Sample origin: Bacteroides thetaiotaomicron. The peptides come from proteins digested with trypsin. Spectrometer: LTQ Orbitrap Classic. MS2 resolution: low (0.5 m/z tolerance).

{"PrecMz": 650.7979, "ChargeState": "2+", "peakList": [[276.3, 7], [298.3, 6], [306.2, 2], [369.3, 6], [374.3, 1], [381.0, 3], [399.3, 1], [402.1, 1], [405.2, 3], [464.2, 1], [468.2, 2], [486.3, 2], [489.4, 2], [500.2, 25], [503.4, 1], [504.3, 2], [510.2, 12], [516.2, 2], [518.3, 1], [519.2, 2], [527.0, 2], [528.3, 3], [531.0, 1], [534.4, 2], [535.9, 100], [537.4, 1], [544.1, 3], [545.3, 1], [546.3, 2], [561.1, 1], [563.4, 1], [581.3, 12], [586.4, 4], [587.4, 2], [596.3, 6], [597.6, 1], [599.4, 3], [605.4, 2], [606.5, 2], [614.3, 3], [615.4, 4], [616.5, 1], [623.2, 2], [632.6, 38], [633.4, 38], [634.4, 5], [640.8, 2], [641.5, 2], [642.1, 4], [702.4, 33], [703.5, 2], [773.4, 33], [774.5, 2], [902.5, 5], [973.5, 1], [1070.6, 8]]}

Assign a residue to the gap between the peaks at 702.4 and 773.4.
gap=71.0; residue=alanine (A); residue mass=71.0

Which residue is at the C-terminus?
Lysine [K].

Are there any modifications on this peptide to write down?
No modifications to list.

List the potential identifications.
ETPAEAPAEEEK
Confidence: 0.99
Also possible: n/a

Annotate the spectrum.
y2 (276.3); y3 (405.2); a5 (500.2); b5-H2O (510.2); b5 (528.3); y10++ (535.9); b6-H2O (581.3); y11++ (586.4); b6 (599.4); p-H2O++ (642.1); y6 (702.4); y6 iso1 (703.5); y7 (773.4); y7 iso1 (774.5); y8 (902.5); y10 (1070.6)

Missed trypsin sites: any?
It has none.

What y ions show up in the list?
y2, y3, y6, y7, y8, y10 and y11.

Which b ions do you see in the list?
b5 and b6.

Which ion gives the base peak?
Identity of m/z 535.9: y10++ - the last 10 residues (PAEAPAEEEK), charge 2+.